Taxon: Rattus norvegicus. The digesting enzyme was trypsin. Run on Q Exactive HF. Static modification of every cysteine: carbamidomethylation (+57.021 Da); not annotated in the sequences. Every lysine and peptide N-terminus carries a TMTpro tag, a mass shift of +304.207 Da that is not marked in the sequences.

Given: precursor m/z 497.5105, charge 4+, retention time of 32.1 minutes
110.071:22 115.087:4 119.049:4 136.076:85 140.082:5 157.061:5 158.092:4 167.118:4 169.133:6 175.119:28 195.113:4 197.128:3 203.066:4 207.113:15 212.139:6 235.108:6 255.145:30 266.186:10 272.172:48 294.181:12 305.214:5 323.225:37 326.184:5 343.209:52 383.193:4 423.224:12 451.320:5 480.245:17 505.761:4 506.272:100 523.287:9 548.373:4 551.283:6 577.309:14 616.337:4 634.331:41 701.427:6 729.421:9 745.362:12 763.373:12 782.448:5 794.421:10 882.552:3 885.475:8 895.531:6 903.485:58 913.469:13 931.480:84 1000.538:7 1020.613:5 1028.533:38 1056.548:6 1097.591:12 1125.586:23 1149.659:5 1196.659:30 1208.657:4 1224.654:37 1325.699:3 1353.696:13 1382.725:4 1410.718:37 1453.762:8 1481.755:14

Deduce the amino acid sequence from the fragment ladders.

The precursor ion at m/z 497.5105 carries charge 4+, so its neutral mass is 1986.013 Da.

y ions in order from the C-terminus, measured from water plus a proton (19.018):
y1 175.119: +156.101 = R
y2 272.172: +97.053 = P
y3 343.209: +71.037 = A
y4 506.272: +163.063 = Y
y5 577.309: +71.037 = A
y6 634.331: +57.022 = G
y7 763.373: +129.042 = E
y ion 1056.548: +293.175 = maybe H + R; order not shown
MH+ exceeds the last y ion by 930.47, corresponding to a gap that this step does not resolve

Start at 1.007 (a proton) and follow the b series from the N-terminus:
b ion 794.421: +793.414 = a gap that this step does not resolve
b ion 931.480: +137.059 = H
b ion 1028.533: +97.053 = P
b ion 1125.586: +97.053 = P
b ion 1224.654: +99.068 = V
b ion 1353.696: +129.042 = E
b ion 1410.718: +57.022 = G
b ion 1481.755: +71.037 = A

These steps get as far as {793.414}HPPVEGAYAPR, leaving the gaps open.

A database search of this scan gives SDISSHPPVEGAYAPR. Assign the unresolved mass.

793.414 = (+304.21)-SDISS (calculated 793.414)
The whole peptide comes to 1986.013 Da, against 1986.013 measured.

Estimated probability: 0.99
Peak identities: imm. H = 110.07 | imm. Y = 136.08 | y1-NH3 = 158.09 | internal PP-CO = 167.12 | internal PV-CO = 169.13 | y1 = 175.12 | internal PP = 195.11 | internal PV = 197.13 | internal AY-CO = 207.11 | internal AY = 235.11 | y2-NH3 = 255.15 | y2 = 272.17 | internal PPV = 294.18 | tag ion = 305.21 | y3-NH3 = 326.18 | y3 = 343.21 | internal PVEG = 383.19 | internal PPVE = 423.22 | internal PPVEG = 480.25 | b7-H2O 2+ = 505.76 | y4 = 506.27 | internal PPVEGA = 551.28 | y5 = 577.31 | y6 = 634.33 | y7-H2O = 745.36 | y7 = 763.37 | b5 = 794.42 | a6 = 903.49 | b6-H2O = 913.47 | b6 = 931.48 | a7 = 1000.54 | b7 = 1028.53 | y10 = 1056.55 | a8 = 1097.59 | b8 = 1125.59 | a9 = 1196.66 | b9 = 1224.65 | a10 = 1325.70 | b10 = 1353.70 | a11 = 1382.73 | b11 = 1410.72 | a12 = 1453.76 | b12 = 1481.76